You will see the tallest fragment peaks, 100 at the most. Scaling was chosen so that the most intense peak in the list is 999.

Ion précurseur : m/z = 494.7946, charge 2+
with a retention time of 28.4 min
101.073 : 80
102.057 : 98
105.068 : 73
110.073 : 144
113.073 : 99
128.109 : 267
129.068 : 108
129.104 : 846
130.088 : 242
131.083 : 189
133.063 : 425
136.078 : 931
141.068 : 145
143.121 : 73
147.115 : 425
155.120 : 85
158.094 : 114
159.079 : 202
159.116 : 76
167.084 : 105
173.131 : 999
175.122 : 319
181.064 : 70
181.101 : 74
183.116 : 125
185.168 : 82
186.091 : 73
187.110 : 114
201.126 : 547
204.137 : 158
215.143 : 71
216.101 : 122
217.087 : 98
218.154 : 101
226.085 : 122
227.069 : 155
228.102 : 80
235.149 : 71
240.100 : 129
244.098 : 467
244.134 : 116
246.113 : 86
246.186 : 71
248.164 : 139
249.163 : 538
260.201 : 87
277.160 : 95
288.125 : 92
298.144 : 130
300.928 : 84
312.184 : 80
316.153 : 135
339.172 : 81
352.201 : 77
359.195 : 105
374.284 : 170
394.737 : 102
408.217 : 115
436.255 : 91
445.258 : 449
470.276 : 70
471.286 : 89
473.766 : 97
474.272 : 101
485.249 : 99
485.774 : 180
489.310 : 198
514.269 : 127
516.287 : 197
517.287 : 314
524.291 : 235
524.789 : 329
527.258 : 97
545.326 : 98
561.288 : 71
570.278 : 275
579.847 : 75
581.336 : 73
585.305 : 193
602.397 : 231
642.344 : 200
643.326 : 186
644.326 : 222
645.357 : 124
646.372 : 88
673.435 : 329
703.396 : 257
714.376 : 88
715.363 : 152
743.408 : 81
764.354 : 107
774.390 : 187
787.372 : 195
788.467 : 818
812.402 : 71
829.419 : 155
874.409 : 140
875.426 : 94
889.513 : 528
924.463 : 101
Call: VTDAIDKVK, 99%
PTMs: none; Calculated monoisotopic mass: 987.5601 Da; Bond coverage: 8 of 8; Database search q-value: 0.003; Protein match: Energy-coupling factor ABC transporter ATP-binding protein (RAK27_12350, A0AAW9K4F4); Location: 121-129; Organism: Carnobacterium maltaromaticum; Neutral mass: 987.575 Da; Order taken from the database: none
Peak annotations: 129.104 = y1-H2O+, 130.088 = y1-NH3+, 147.115 = y1+, 173.131 = a2+, 183.116 = b2-H2O+, 201.126 = b2+, 246.186 = y2+, 288.125 = int(TDA), 298.144 = b3-H2O+, 316.153 = b3+, 374.284 = y3+, 394.737 = y7++, 436.255 = y8-H2O++, 445.258 = y8++, 489.310 = y4+, 602.397 = y5+, 673.435 = y6+, 743.408 = b7+, 788.467 = y7+, 889.513 = y8+

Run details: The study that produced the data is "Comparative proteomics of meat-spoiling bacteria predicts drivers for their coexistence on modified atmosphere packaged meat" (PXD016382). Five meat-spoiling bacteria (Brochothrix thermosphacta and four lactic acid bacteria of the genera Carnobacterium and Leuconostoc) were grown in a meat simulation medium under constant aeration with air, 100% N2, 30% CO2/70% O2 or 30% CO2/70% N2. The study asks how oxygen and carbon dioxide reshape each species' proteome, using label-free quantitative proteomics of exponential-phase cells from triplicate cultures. Conditions of this sample: material: bacterial cells; medium: meat simulation medium; time: exponential growth phase. Digested with trypsin. MS instrument: Q Exactive HF-X | fragmentation: HCD.